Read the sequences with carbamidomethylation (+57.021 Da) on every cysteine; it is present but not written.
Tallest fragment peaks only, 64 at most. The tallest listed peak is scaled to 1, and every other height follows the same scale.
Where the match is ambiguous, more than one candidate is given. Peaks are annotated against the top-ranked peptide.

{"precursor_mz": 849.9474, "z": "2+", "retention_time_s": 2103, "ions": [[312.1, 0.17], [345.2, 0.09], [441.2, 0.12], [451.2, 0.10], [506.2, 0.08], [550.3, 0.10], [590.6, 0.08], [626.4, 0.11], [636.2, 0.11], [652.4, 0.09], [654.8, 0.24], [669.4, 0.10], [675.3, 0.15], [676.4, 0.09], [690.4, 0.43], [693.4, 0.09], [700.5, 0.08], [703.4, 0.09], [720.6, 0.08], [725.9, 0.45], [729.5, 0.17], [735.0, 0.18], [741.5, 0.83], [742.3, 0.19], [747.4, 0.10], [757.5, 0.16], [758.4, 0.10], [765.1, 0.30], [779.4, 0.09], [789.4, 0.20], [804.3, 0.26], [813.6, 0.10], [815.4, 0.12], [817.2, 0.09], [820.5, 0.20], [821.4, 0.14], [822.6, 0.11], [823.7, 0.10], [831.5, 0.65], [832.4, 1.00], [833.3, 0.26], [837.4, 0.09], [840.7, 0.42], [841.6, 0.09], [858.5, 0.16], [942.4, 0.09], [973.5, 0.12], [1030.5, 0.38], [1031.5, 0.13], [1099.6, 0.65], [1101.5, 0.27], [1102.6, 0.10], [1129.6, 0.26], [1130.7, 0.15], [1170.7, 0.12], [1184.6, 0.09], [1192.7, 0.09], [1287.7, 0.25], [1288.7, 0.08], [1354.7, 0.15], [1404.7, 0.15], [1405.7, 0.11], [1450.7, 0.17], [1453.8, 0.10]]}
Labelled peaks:
- 345.2: y3 +VAR
- 700.5: y8
- 757.5: y9 +G
- 858.5: y10 +T
- 973.5: y11 +D
- 1030.5: y12 +G
- 1101.5: y13 +A
- 1287.7: y15 +GE
- 729.5: y17^2+ +GL
- 765.1: y18^2+ +A
- 669.4: b8
- 942.4: b11 +GDT
- 1184.6: b15
- 1354.7: b17 +AV
- 1453.8: b18 +V
- 626.4: y7-NH3
- 451.2: b6-H2O
- 840.7: parent-H2O^2+
- 1031.5: y12 iso1
- 1102.6: y13 iso1
- 1288.7: y15 iso1
First choice: AVAGLGEAGDTGGGAAVVAR, probable, 90%
Modifications: none
Share of listed intensity explained: 28%
Bond coverage: 12 of 19
Protein: FAD-binding PCMH-type domain-containing protein (CHLRE_08g370550v5, A0A2K3DH85)
Protein positions: 335-354
Organism: Chlamydomonas reinhardtii
Precursor neutral mass: 1697.880 Da
Order not fixed by the main ion series: A1-V2, G4-L5, G6-E7, G13-A15, A16-V17, A19-R20

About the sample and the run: Taxon: Chlamydomonas reinhardtii. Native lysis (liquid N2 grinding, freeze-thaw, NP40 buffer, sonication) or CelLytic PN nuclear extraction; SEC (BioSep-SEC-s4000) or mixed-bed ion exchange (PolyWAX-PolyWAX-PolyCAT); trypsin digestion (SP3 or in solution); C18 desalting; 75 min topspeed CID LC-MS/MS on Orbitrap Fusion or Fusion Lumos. Sample conditions: run type: fraction series; material: whole cells; fraction: 50. Protein digestion was performed with trypsin. Dissociation method: CID. Low-resolution MS/MS; allow 0.5 m/z on fragment masses.